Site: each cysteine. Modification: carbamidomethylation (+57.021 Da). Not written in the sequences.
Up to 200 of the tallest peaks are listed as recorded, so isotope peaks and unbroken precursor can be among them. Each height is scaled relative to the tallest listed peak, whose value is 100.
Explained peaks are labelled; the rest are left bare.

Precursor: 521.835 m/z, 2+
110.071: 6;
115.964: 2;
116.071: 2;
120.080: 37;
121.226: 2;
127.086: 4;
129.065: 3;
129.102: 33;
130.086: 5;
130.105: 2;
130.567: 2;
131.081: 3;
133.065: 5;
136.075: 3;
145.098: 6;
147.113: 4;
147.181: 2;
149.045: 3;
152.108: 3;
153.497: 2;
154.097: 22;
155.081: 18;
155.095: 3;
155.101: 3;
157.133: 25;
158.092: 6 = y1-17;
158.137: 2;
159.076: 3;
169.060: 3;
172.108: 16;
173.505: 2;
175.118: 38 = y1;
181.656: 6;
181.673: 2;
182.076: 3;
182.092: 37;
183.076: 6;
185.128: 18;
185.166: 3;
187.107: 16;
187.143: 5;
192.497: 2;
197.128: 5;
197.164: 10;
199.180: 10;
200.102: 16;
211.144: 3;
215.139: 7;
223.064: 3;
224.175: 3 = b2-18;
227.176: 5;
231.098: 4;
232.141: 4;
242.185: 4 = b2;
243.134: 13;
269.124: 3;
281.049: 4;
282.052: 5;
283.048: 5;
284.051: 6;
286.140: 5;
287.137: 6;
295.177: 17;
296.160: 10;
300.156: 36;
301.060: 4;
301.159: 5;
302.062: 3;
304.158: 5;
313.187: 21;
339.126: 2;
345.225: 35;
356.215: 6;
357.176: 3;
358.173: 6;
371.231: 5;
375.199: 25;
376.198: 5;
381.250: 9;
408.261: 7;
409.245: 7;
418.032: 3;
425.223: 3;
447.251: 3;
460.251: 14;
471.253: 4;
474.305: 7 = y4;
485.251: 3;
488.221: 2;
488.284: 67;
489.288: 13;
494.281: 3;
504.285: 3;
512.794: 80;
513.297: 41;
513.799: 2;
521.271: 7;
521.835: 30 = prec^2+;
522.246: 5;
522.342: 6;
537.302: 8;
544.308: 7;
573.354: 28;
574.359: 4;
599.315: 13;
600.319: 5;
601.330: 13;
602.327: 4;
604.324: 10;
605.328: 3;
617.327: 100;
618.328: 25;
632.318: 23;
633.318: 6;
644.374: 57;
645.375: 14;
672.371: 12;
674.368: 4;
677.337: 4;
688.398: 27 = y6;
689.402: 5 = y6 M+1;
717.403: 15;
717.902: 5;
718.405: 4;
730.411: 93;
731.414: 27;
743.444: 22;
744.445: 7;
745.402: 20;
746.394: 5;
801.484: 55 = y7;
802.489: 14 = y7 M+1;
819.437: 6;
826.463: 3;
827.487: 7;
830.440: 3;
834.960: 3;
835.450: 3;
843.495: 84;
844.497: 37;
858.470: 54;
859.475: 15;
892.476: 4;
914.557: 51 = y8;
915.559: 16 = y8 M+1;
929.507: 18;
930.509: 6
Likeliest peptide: KLLDVSVLR - 0.90
Modifications: none; Calculated monoisotopic mass: 1041.6546 Da; Cleavages seen: 5 of 8; Organism: Mycobacterium tuberculosis; Precursor neutral mass: 1041.655 Da; Order taken from the database: D4-V5, S6-L8
Another precursor seems to contribute: LADVALDIGR, 2+, precursor 521.80. Ions: b2 185.128, y2 232.141, b3 300.156, y3 345.225, y4 460.251, y6 644.374, y7 743.444, y8 858.470, y9 929.507

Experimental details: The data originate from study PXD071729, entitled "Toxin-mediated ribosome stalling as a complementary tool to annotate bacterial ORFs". The material is from Mycobacterium tuberculosis H37Rv. The digesting enzyme was trypsin. The instrument was Orbitrap Eclipse.